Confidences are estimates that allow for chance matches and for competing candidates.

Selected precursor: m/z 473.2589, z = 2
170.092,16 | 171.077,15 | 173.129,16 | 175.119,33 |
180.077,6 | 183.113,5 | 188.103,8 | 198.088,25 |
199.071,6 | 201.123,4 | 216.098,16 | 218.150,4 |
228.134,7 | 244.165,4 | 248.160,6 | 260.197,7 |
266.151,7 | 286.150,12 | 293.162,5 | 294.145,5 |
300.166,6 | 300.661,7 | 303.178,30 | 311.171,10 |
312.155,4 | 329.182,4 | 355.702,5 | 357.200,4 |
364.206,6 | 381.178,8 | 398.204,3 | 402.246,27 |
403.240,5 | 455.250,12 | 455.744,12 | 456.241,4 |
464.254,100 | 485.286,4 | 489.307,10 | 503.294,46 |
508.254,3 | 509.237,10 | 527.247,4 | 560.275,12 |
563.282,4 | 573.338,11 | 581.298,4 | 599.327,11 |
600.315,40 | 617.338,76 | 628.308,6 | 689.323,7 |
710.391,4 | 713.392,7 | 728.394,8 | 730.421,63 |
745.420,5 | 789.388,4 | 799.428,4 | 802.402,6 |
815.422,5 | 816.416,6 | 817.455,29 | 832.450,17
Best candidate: QSLNTVQR
Estimated probability: 99%
Alternative assignments: none
Modified residues: none; Chemical formula: C38H68N14O14; Theoretical neutral mass: 944.5039 Da; Matched intensity: 67%; Backbone bonds with an ion: 7 of 7; Residues whose order the peaks leave open: none
Fragment assignments:
170.092,16 <?> | 171.077,15 <?> | 173.129,16 <?> | 175.119,33 <y1> |
180.077,6 <?> | 183.113,5 <?> | 188.103,8 <a2> | 198.088,25 <b2-H2O> |
199.071,6 <b2-NH3> | 201.123,4 <?> | 216.098,16 <b2> | 218.150,4 <?> |
228.134,7 <LN internal> | 244.165,4 <?> | 248.160,6 <?> | 260.197,7 <?> |
266.151,7 <?> | 286.150,12 <y2-NH3> | 293.162,5 <?> | 294.145,5 <?> |
300.166,6 <y5-H2O(2+)> | 300.661,7 <y5-NH3(2+)> | 303.178,30 <y2> | 311.171,10 <b3-H2O> |
312.155,4 <b3-NH3> | 329.182,4 <b3> | 355.702,5 <?> | 357.200,4 <y6-NH3(2+)> |
364.206,6 <?> | 381.178,8 <?> | 398.204,3 <?> | 402.246,27 <y3> |
403.240,5 <?> | 455.250,12 <?> | 455.744,12 <?> | 456.241,4 <?> |
464.254,100 <p-H2O(2+)> | 485.286,4 <y4-H2O> | 489.307,10 <?> | 503.294,46 <y4> |
508.254,3 <?> | 509.237,10 <?> | 527.247,4 <b5-NH3> | 560.275,12 <?> |
563.282,4 <?> | 573.338,11 <?> | 581.298,4 <?> | 599.327,11 <y5-H2O> |
600.315,40 <y5-NH3> | 617.338,76 <y5> | 628.308,6 <?> | 689.323,7 <?> |
710.391,4 <?> | 713.392,7 <y6-NH3> | 728.394,8 <?> | 730.421,63 <y6> |
745.420,5 <?> | 789.388,4 <?> | 799.428,4 <?> | 802.402,6 <?> |
815.422,5 <?> | 816.416,6 <?> | 817.455,29 <y7> | 832.450,17 <?>
Looks chimeric with: LSQQGAITK/2 at m/z 473.27, with 201.123 b2, 248.160 y2, 489.307 y5, 745.420 y7, 799.428 b8, 832.450 y8

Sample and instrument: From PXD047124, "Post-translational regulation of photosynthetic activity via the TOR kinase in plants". The sample was sourced from Nicotiana benthamiana. Recorded for this sample: material: leaf; treatment: biotin labelling; extract: streptavidin enrichment of biotinylated proteins. Protein cleavage by trypsin. MS instrument: Q Exactive | fragmentation: HCD.